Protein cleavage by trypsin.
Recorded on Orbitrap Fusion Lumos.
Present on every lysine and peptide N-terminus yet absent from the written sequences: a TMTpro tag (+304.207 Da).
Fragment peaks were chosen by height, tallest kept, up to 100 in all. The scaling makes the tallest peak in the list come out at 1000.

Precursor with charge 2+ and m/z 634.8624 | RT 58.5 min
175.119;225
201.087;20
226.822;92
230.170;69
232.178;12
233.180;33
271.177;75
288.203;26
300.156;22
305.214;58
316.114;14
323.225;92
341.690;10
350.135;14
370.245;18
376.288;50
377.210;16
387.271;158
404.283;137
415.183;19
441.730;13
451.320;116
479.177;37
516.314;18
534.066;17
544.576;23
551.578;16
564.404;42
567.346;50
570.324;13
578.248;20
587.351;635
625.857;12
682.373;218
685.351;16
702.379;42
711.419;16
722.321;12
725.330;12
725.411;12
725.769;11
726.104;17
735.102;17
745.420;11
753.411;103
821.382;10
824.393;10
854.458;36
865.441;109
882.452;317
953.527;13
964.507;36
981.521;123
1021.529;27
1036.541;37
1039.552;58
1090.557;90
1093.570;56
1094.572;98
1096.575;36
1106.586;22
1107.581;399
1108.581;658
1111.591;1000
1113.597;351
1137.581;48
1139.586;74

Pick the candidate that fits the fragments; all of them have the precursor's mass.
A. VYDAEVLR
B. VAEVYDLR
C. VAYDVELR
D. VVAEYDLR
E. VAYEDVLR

Best fit: A

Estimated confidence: 99%
Assigned peaks:
- 175.119: y_1
- 288.203: y_2
- 387.271: y_3
- 516.314: y_4
- 587.351: y_5
- 702.379: y_6
- 865.441: y_7
- 404.283: b_1
- 567.346: b_2
- 682.373: b_3
- 753.411: b_4
- 882.452: b_5
- 981.521: b_6
- 271.177: y_2-NH3
- 370.245: y_3-NH3
- 570.324: y_5-NH3
- 685.351: y_6-NH3
- 376.288: a_1
- 725.411: a_4
- 854.458: a_5
- 953.527: a_6
- 625.857: precursor-H2O^2
- 300.156: int AEV
- 316.114: int DAE
- 350.135: int YDA
- 415.183: int DAEV
- 479.177: int YDAE
- 305.214: intact tag